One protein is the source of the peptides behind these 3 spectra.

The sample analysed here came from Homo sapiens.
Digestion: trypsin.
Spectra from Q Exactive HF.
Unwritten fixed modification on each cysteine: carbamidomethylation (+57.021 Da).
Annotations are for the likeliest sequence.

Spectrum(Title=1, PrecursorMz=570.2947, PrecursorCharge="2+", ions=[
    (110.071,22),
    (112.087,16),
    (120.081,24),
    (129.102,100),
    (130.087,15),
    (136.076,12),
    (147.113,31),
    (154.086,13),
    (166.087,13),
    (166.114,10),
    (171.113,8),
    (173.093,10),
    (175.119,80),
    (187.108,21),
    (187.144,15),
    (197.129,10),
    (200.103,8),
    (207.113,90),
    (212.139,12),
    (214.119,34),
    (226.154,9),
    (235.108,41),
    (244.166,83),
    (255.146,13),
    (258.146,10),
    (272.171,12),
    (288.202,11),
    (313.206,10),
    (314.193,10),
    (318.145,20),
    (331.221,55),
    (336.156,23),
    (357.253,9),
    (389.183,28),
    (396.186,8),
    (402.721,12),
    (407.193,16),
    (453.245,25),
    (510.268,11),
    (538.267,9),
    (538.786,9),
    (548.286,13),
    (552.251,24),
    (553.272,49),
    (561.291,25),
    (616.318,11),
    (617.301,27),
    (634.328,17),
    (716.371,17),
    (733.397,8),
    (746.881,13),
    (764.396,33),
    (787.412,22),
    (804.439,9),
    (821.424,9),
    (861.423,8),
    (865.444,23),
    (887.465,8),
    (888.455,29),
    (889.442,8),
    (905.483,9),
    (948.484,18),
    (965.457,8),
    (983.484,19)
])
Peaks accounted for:
y1 +R: 175.119
y2 +R: 331.221
y5 +STD: 634.328
y6 +V: 733.397
y7 +A: 804.439
y7++: 402.721
y8 +T: 905.483
y8++: 453.245
b2 +SF: 235.108
b3 +T: 336.156
b4 +A: 407.193
y2-NH3: 314.193
y5-H2O: 616.318
y5-NH3: 617.301
y6-NH3: 716.371
y7-NH3: 787.412
y8-H2O: 887.465
y8-NH3: 888.455
b3-H2O: 318.145
b4-H2O: 389.183
a2: 207.113
precursor-H2O++: 561.291
int. AV: 171.113
int. TA: 173.093
int. VS: 187.108
int. AVS: 258.146
immonium R-NH3: 112.087
immonium F: 120.081
Best candidate: SFTAVSTDRR
Confidence: high, 99%

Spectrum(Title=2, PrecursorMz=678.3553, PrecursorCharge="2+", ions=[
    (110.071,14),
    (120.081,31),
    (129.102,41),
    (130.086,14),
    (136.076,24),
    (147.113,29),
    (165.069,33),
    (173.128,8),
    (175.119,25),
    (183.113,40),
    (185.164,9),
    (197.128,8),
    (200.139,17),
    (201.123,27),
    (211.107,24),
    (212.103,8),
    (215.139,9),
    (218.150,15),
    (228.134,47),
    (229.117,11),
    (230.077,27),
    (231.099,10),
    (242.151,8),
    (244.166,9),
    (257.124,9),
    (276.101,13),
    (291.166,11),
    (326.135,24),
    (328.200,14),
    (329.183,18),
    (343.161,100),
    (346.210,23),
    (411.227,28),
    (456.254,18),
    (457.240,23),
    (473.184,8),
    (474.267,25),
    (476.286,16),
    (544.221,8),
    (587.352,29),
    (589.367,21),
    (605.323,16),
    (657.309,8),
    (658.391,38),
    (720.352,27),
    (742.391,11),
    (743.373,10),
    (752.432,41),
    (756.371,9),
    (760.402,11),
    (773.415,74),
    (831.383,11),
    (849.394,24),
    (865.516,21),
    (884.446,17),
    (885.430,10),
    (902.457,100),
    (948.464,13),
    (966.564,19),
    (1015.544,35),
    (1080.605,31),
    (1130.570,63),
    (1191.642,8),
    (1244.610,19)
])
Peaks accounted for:
y1 +R: 175.119
y4 +SLT: 476.286
y5 +L: 589.367
y6 +Y: 752.432
y7 +L: 865.516
y8 +T: 966.564
y9 +N: 1080.605
b2 +M(ox)Q: 276.101
y10-NH3: 1191.642
b2-CH4SO: 212.103
b4-H2O: 473.184
immonium Y: 136.076
Best candidate: M(ox)QNTLYLSLTR
Confidence: high, 99%

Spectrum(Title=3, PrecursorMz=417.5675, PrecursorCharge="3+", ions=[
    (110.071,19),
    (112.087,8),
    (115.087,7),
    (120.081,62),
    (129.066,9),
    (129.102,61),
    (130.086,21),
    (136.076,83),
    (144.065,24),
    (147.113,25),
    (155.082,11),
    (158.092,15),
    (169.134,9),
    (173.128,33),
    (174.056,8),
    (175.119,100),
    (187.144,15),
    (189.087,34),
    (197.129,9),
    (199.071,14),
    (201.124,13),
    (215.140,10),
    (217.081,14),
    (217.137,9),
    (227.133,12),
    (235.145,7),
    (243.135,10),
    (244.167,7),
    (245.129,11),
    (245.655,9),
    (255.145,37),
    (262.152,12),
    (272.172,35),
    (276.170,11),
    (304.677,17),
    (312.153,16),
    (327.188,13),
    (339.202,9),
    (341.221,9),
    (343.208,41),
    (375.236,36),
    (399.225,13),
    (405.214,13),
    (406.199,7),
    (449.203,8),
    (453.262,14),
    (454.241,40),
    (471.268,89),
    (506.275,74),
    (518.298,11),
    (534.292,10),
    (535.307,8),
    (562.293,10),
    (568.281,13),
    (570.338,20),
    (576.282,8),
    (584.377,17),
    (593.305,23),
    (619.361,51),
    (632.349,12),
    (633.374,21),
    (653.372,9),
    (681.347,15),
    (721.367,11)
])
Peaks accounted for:
y1 +R: 175.119
y2 +P: 272.172
y3 +A: 343.208
y4 +Q: 471.268
y5 +V: 570.338
b2 +FK: 276.170
b3 +E: 405.214
b4 +I: 518.298
y1-NH3: 158.092
y2-NH3: 255.145
y4-NH3: 454.241
int. EIY: 406.199
int. KEIY: 534.292
immonium R-NH3: 112.087
immonium F: 120.081
immonium Y: 136.076
Best candidate: FKEIYVQAPR
Confidence: high, 99%

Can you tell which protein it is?
Leucine-rich repeat LGI family member 2 (LGI2, Q8N0V4).

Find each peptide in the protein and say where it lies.
MQNTLYLSLTR (428-438), FKEIYVQAPR (502-511), SFTAVSTDRR (512-521).

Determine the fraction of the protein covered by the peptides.
31 of 545 residues covered (6%).